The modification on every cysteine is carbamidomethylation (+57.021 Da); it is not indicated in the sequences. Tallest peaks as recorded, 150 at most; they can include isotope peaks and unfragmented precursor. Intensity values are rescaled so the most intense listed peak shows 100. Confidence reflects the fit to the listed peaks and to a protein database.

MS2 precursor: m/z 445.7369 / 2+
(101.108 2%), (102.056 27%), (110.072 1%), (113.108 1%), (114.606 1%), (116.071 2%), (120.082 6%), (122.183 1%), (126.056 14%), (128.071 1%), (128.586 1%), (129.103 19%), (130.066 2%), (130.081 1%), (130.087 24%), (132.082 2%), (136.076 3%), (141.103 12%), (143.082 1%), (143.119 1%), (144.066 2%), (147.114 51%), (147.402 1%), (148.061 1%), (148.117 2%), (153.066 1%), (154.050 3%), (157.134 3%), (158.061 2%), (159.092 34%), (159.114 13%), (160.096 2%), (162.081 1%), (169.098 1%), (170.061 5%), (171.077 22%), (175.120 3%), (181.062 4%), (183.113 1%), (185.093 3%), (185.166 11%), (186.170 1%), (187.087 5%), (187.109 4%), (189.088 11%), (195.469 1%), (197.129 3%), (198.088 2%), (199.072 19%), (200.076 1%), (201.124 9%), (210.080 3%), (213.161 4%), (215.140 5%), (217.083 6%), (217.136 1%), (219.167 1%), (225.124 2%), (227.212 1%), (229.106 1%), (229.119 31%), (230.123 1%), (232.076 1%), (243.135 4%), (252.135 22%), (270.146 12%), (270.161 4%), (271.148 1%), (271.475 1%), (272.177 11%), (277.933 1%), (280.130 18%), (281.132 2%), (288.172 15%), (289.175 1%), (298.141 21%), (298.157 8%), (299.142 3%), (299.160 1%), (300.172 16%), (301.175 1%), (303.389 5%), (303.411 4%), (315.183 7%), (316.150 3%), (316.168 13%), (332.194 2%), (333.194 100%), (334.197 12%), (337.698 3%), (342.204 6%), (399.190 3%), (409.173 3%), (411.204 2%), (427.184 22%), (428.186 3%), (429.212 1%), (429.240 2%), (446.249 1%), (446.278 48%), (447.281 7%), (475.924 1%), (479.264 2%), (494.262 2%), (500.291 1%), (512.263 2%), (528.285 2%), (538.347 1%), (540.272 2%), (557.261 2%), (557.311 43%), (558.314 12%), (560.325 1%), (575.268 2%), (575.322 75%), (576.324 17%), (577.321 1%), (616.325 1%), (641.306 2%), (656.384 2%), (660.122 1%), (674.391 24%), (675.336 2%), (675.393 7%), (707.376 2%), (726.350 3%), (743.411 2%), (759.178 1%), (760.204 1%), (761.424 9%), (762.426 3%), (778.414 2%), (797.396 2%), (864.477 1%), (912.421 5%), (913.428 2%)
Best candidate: ESVEIWK - good
Mods: none
Calculated mass: 889.4545 Da
Explained intensity: 67%
From protein: NADH dehydrogenase [ubiquinone] 1 alpha subcomplex subunit 6 (ND-B14, Q7JZK1)
Position in protein: 89-95
Organism: Drosophila melanogaster
Precursor neutral mass: 889.459 Da
Residues the ladder does not order: E4-I5
Fragment assignments:
mz,ion
101.108,immonium K
102.056,a1
129.103,y1-H2O
130.087,y1-NH3
147.114,y1
148.117,y1 13C
159.092,immonium W
159.114,int. SV-CO
160.096,immonium W 13C
169.098,int. SV-H2O
187.109,int. SV
189.088,a2
199.072,b2-H2O
200.076,b2-H2O 13C
201.124,int. VE-CO
215.140,int. EI-CO
217.083,b2
225.124,int. EI-H2O
229.119,int. VE
230.123,int. VE 13C
243.135,int. EI
272.177,int. IW-CO
298.141,b3-H2O
299.142,b3-H2O 13C
300.172,int. IW
301.175,int. IW 13C
315.183,y2-H2O
316.150,b3
316.168,y2-NH3
333.194,y2
334.197,y2 13C
337.698,y5^2
342.204,int. VEI
411.204,int. EIW-H2O
427.184,b4-H2O
428.186,b4-H2O 13C
429.212,int. EIW
429.240,int. SVEI
528.285,int. VEIW
540.272,b5-H2O
557.311,y4-H2O
558.314,y4-H2O 13C
575.322,y4
576.324,y4 13C
656.384,y5-H2O
674.391,y5
675.393,y5 13C
726.350,b6-H2O
743.411,y6-H2O
761.424,y6
762.426,y6 13C

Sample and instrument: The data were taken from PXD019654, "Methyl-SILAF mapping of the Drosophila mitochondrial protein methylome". Sample source (organism): Drosophila melanogaster. Digestion: trypsin. Fragmentation mode: HCD.